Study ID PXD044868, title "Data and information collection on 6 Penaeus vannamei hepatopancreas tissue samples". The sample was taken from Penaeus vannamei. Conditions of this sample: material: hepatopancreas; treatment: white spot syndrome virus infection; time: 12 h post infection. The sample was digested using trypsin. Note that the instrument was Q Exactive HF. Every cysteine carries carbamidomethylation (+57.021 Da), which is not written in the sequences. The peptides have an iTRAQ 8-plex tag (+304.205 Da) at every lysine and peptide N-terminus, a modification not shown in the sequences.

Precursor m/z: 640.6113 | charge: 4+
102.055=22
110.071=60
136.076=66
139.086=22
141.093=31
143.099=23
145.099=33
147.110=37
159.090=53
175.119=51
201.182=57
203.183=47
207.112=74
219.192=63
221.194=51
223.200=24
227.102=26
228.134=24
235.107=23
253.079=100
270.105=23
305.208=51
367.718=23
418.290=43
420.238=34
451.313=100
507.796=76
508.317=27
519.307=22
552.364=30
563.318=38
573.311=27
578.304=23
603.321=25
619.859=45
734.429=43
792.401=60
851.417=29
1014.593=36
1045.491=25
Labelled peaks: {"451.31": "y1 +K", "552.36": "y2 +T", "1014.59": "y6", "507.80": "y6^2", "420.24": "b1 +D", "519.31": "b2 +V", "792.40": "b5 +SEG", "102.06": "Imm-E", "110.07": "Imm-H"}
Proposed sequence: DVSEGVSNLLVQPEVHTK 90%
Modifications: only the fixed ones
Chemical formula: C98[13C]14H187N29[15N]2O36
Error: -0.2 ppm
Matched intensity: 26%
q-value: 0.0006
Protein: Steroid receptor RNA activator 1 (C7M84_000501, A0A423TWH8)
Species: Penaeus vannamei
Stretches of unproven order: S3-G5, V6-Q12, P13-H16